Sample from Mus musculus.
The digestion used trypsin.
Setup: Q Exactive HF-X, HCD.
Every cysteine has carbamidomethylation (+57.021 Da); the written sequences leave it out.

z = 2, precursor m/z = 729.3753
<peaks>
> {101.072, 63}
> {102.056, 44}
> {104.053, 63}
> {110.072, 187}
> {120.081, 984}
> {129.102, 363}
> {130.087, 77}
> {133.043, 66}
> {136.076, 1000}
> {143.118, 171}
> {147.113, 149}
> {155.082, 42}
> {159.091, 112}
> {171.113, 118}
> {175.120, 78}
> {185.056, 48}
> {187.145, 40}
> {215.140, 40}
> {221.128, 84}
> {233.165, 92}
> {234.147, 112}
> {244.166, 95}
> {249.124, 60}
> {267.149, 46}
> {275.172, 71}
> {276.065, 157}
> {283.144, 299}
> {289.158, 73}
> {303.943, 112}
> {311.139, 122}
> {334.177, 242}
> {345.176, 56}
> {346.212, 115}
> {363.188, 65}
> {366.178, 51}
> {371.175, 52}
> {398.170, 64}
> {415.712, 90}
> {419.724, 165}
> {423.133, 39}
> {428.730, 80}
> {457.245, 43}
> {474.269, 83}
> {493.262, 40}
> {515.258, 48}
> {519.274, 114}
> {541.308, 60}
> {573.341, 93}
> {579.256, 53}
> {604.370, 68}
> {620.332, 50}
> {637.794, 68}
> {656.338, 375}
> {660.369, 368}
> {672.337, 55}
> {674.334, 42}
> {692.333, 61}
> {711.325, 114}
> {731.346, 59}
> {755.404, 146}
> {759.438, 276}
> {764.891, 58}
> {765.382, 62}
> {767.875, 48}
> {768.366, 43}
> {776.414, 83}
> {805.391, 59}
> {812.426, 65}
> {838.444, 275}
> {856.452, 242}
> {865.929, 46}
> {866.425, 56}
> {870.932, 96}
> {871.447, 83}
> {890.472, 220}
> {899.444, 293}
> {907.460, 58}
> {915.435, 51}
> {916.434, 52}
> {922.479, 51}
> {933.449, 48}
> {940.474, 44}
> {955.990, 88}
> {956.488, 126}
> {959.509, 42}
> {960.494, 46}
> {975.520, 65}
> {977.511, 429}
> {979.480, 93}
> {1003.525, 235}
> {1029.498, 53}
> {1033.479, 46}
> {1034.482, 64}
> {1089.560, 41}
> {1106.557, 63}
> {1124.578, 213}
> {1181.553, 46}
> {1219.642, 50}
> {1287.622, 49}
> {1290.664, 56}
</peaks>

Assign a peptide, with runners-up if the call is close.
#1 GIYFSMVSVQAGAK (very strong)

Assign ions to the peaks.
m/z 101.072: imm(Q)
m/z 104.053: imm(M)
m/z 120.081: imm(F)
m/z 129.102: y1-H2O
m/z 130.087: y1-NH3
m/z 136.076: imm(Y)
m/z 143.118: a2
m/z 147.113: y1
m/z 171.113: b2
m/z 275.172: y3
m/z 283.144: YF-CO internal
m/z 311.139: YF internal
m/z 334.177: b3
m/z 346.212: y4
m/z 398.170: YFS internal
m/z 457.245: y5-NH3
m/z 474.269: y5
m/z 573.341: y6
m/z 660.369: y7
m/z 759.438: y8
m/z 890.472: y9
m/z 959.509: y10-H2O
m/z 977.511: y10
m/z 1124.578: y11
Another precursor seems to contribute: RLAAEDVTFIGPDTHAIQAMGDKIESK/4 at m/z 729.12, with y2 234.147, y3 363.188, b5 541.308, y5 604.370, b6 656.338, b7 755.404, y7 776.414, b8 856.452, y8 907.460, b9 1003.525, y10 1106.557, y11 1219.642